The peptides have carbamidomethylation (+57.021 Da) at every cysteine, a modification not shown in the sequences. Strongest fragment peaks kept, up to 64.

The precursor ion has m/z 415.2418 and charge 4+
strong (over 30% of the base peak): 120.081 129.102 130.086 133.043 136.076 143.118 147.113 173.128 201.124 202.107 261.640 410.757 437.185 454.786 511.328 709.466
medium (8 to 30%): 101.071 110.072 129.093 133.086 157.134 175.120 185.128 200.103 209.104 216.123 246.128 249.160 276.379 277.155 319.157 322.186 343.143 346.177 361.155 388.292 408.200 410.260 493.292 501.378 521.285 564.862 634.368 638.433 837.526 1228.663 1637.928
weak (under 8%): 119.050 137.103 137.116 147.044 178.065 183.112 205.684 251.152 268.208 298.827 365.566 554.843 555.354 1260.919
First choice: YLCISLAQAHILKK
Probability: 0.99
Other possibilities: none
Theoretical neutral mass: 1656.9385 Da | Intensity explained: 69% | Bonds covered: 11 of 13 | Protein match: eEF1A lysine and N-terminal methyltransferase (METTL13, Q8N6R0)
Explained peaks:
| m/z | ion |
|---|---|
| 454.786 | y8(2+) |
| 136.076 | immonium Y |
| 129.102 | y1-H2O |
| 437.185 | b3 |
| 133.043 | immonium C(cam) |
| 130.086 | y1-NH3 |
| 173.128 | int(IS-CO) |
| 410.757 | y7-NH3(2+) |
| 147.113 | y1 |
| 511.328 | y9(2+) |
| 709.466 | y6 |
| 201.124 | int(IS) |
| 277.155 | b2 |
| 200.103 | int(AQ) |
| 110.072 | immonium H |
| 322.186 | int(AHI) |
| 249.160 | a2 |
| 343.143 | int(CIS-H2O) |
| 638.433 | y5 |
| 501.378 | y4 |
| 837.526 | y7 |
| 185.128 | int(LA) |
| 388.292 | y3 |
| 209.104 | int(AH) |
| 361.155 | int(CIS) |
| 408.200 | int(AQAH) |
| 157.134 | int(LA-CO) |
| 101.071 | immonium Q |
| 554.843 | y10(2+) |
| 183.112 | int(IS-H2O) |
| 251.152 | int(HI) |

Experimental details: The sample is from Homo sapiens. Sample details: extract: diGly (K-epsilon-GG) ubiquitin remnant enrichment; method: triplex SILAC (light/medium/heavy), basic reversed-phase fractionation, Q Exactive; silac mix: light DMSO, medium lenalidomide 1 uM, heavy lenalidomide 10 uM; fraction: 8. Enzyme used for proteolysis: trypsin. The experiment used HCD for fragmentation.